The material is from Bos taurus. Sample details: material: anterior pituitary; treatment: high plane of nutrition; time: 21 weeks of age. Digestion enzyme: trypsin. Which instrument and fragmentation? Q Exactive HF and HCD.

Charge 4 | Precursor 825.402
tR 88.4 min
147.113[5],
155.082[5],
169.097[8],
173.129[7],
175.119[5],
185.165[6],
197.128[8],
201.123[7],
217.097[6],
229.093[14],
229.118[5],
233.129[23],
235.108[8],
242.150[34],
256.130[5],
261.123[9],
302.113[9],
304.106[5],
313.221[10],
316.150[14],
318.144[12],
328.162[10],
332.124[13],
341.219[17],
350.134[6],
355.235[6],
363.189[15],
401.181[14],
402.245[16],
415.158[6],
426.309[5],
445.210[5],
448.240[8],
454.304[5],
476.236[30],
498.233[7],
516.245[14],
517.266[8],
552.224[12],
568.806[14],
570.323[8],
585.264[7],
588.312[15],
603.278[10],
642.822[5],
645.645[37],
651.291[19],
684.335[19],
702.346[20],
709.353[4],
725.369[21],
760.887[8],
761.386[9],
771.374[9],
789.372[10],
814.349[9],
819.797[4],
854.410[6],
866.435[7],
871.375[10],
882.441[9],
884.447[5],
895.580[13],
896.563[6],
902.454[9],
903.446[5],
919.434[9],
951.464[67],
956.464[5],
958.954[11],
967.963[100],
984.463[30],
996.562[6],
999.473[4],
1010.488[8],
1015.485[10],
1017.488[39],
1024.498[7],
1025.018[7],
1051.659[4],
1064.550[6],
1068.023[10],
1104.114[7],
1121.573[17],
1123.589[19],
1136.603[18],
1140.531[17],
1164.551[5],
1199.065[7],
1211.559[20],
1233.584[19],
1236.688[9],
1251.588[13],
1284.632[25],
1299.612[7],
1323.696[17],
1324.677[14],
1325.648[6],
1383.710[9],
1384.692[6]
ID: PYGPTSVSLDFSLPGMEHVYGIPEHADNLR (prob. 99%)
Formula: C148H220N38O46S; Theoretical neutral mass: 3297.5765 Da; Intensity explained: 63%; Backbone bonds with an ion: 24 of 29; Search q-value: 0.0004; Protein: Neutral alpha-glucosidase AB (GANAB, F1N6Y1); Location: 260-289; Organism: Bos taurus; Order not fixed by the main ion series: P1-Y2, P4-T5, G15-E17, N28-L29
Explained peaks: internal-GP at 155.082 | internal-SL-28 at 173.129 | y1 at 175.119 | internal-SL at 201.123 | internal-FS-18 at 217.097 | internal-LD at 229.118 | a2 at 233.129 | internal-FS at 235.108 | internal-GPT at 256.130 | b2 at 261.123 | internal-SLD at 316.150 | b3 at 318.144 | internal-DFS-18 at 332.124 | internal-DFS at 350.134 | y6^2 at 363.189 | y3 at 402.245 | y8^2 at 476.236 | b5-18 at 498.233 | b5 at 516.245 | y4 at 517.266 | internal-PGMEH at 552.224 | b6-18 at 585.264 | y5 at 588.312 | b6 at 603.278 | y11^2 at 642.822 | y17^3 at 645.645 | internal-PGMEHV at 651.291 | b7-18 at 684.335 | b7 at 702.346 | y6 at 725.369 | y13^2 at 760.887 | a8 at 761.386 | b8-18 at 771.374 | b8 at 789.372 | y7 at 854.410 | b9-18 at 884.447 | b9 at 902.454 | y16^2 at 919.434 | y8 at 951.464 | y17-18^2 at 958.954 | y17^2 at 967.963 | b10-18 at 999.473 | y18-18^2 at 1015.485 | b10 at 1017.488 | y18^2 at 1024.498 | y9 at 1064.550 | y19^2 at 1068.023 | y10 at 1121.573 | b11 at 1164.551 | y21^2 at 1199.065 | b12-18 at 1233.584 | b12 at 1251.588 | y11 at 1284.632 | y12 at 1383.710